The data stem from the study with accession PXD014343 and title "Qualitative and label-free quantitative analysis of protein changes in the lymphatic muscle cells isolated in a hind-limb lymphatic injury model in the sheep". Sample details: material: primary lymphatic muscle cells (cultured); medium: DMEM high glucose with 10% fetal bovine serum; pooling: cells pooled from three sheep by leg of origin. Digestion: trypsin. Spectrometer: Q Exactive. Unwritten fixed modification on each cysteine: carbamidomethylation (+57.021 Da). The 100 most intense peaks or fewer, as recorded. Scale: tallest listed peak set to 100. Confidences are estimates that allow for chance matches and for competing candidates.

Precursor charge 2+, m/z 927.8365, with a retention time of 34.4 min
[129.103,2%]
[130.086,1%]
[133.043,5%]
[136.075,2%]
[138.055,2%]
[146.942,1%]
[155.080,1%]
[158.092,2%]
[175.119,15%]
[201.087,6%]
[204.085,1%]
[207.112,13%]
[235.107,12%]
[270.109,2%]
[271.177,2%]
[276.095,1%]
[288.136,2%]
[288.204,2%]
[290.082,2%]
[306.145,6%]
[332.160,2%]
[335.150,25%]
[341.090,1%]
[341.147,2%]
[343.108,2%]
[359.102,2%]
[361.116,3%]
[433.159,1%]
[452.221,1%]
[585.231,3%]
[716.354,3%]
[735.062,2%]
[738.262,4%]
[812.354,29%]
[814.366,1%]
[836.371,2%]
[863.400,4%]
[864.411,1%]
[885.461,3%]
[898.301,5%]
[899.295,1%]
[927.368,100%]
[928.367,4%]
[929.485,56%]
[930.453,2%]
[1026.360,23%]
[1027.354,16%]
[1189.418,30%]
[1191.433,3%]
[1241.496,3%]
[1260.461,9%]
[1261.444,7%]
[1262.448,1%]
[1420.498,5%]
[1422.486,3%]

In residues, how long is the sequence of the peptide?
Number of residues: 15.

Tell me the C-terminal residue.
Arginine, i.e. R.

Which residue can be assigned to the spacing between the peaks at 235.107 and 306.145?
Gap: 71.038 | Match: alanine (A) | Residue mass: 71.037

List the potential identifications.
SFAECAYGACCQDCR
Posterior probability: 99%
Also possible: none

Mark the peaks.
imm C(cam) (133.043), imm Y (136.075), y1-NH3 (158.092), y1 (175.119), AE internal (201.087), a2 (207.112), b2 (235.107), b3-H2O (288.136), EC internal (290.082), b3 (306.145), y2 (335.150), AEC-H2O internal (343.108), AEC internal (361.116), y5 (738.262), y6 (898.301), y8 (1026.360), y9 (1189.418), y10 (1260.461), y11 (1420.498)

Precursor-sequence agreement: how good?
Compared with the calculated m/z (927.8368), the error amounts to -0.3 ppm.

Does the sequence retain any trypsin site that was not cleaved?
Count: 0.